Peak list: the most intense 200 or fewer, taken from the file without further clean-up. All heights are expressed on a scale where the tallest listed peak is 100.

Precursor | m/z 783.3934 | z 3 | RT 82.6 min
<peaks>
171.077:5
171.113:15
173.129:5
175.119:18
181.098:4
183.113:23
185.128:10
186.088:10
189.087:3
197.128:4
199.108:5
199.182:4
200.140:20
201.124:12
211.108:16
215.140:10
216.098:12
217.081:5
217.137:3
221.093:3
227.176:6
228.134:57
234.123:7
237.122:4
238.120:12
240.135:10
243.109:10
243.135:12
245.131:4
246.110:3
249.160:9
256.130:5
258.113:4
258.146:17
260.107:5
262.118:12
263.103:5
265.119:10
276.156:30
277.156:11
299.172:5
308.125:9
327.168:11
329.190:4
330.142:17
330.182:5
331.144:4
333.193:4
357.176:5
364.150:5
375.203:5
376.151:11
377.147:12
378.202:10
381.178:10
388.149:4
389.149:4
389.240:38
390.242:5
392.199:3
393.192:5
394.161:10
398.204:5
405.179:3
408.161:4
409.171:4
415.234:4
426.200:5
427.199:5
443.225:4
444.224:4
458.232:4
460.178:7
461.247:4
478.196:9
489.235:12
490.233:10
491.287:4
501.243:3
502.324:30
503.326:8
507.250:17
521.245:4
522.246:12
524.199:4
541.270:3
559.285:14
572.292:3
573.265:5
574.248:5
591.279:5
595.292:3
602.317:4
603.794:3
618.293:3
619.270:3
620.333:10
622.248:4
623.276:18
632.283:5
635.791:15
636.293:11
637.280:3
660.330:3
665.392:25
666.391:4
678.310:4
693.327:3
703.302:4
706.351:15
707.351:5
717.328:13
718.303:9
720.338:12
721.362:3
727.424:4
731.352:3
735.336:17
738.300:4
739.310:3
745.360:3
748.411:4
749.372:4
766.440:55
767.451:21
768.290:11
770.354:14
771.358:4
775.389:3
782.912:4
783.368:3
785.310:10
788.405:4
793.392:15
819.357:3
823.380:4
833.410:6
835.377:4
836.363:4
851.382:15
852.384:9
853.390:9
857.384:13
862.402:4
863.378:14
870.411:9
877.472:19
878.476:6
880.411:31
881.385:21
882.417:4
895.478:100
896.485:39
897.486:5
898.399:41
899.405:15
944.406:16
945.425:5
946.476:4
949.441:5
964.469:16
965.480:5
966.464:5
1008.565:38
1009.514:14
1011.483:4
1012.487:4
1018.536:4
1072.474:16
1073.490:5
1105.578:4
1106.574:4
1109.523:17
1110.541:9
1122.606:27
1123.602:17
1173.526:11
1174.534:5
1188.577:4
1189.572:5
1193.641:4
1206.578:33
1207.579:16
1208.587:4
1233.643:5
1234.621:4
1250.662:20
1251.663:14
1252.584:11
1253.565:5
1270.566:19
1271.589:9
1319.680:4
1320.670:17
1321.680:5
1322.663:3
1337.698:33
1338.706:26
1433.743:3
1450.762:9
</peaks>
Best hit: INFDTSGYISGANIETYLLEK
Estimated confidence: 0.99
Mods: none
Monoisotopic mass: 2347.1584 Da
Explained intensity: 55%
Bond coverage: 17 of 20
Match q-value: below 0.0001
Organism: Dreissena polymorpha
Measured neutral mass: 2347.158 Da
Residues the ladder does not order: I1-N2, D4-T5, E20-K21
What each peak is: y2 at 276.156, y3 at 389.240, y4 at 502.324, y5 at 665.392, y6 at 766.440, y7 at 895.478, y8 at 1008.565, y9 at 1122.606, y10 at 1193.641, y11 at 1250.662, y12 at 1337.698, b2 at 228.134, b3 at 375.203, b5 at 591.279, b6 at 678.310, b7 at 735.336, b8 at 898.399, b9 at 1011.483, y2-H2O at 258.146, y7-H2O at 877.472, y9-NH3 at 1105.578, y11-NH3 at 1233.643, y12-H2O at 1319.680, y12-NH3 at 1320.670, y13-NH3 at 1433.743, y20-NH3++ at 1109.523, b2-NH3 at 211.108, b5-H2O at 573.265, b5-NH3 at 574.248, b7-H2O at 717.328, b7-NH3 at 718.303, a2 at 200.140, internal TS-H2O at 171.077, internal IS-CO at 173.129, internal IS-H2O at 183.113, internal AN at 186.088, internal TS at 189.087, internal LL-CO at 199.182, internal IS at 201.124, internal IE-CO at 215.140, internal SGA at 216.098, internal DT at 217.081, internal GY at 221.093, internal LL at 227.176, internal NF-CO at 234.123, internal TY-CO at 237.122, internal GAN at 243.109, internal IE at 243.135, internal TSG at 246.110, internal YI-CO at 249.160, internal NF at 262.118, internal FD at 263.103, internal TY at 265.119, internal YI at 277.156, internal ANI at 299.172, internal SGY at 308.125, internal SGAN at 330.142, internal NIE at 357.176, internal FDT at 364.150, internal ETY-H2O at 376.151, internal NFD at 377.147, internal TYL at 378.202, internal YLL at 390.242, internal ETY at 394.161, internal TSGY at 409.171, internal NFDT at 478.196, internal TYLL at 491.287, internal SGAN M+1 at 331.144, y4 M+1 at 503.326, y5 M+1 at 666.391, y7-H2O M+1 at 878.476, y7 M+1 at 896.485, y7 M+2 at 897.486, b8 M+1 at 899.405, b9 M+1 at 1012.487, y9-NH3 M+1 at 1106.574, y9 M+1 at 1123.602, y11 M+1 at 1251.663, y12-NH3 M+1 at 1321.680, y12 M+1 at 1338.706
Likely interfering peptide: LAMQEFMILPTGASSFTEAM[Oxidation]R [z=3] - y1 at 175.119, b2 at 185.128, y3 at 393.192, b6 at 720.338, y6 at 770.354, b7 at 851.382, y7 at 857.384, b8 at 964.469, y10 at 1072.474, y11 at 1173.526

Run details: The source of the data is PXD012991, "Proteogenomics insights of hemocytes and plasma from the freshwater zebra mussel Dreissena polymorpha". The sample derives from Dreissena polymorpha. Proteins were cut into peptides with trypsin. Acquisition instrument: Q Exactive.